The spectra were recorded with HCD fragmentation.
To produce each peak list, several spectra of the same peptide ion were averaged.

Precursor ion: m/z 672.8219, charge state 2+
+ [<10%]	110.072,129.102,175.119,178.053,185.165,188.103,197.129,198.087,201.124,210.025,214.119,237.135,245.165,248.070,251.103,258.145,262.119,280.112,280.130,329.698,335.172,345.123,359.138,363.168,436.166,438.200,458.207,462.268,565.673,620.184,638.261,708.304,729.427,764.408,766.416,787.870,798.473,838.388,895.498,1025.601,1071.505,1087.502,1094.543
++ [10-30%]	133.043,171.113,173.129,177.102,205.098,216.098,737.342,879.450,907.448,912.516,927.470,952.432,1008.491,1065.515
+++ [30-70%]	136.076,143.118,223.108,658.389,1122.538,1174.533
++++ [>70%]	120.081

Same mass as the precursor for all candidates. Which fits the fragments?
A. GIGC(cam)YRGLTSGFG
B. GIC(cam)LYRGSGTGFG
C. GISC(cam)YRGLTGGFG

Answer: C (GISC(cam)YRGLTGGFG). b and y ions matched in the spectrum: 6 for A, 8 for B and 14 for C.

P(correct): 99%
Annotated peaks: 120.081 [imm(F)] | 133.043 [imm(C(cam))] | 136.076 [imm(Y)] | 143.118 [a2] | 171.113 [b2] | 173.129 [internal-IS-28] | 198.087 [internal-TGG-18] | 201.124 [internal-IS] | 205.098 [y2-18] | 216.098 [internal-TGG] | 223.108 [y2] | 248.070 [internal-SC(cam)] | 258.145 [b3] | 262.119 [y3-18] | 280.130 [y3] | 363.168 [internal-TGGF] | 438.200 [y5] | 737.342 [b6] | 764.408 [y8] | 879.450 [a8] | 907.448 [b8] | 927.470 [y9] | 1008.491 [b9] | 1065.515 [b10] | 1087.502 [y10] | 1094.543 [a11] | 1122.538 [b11] | 1174.533 [y11]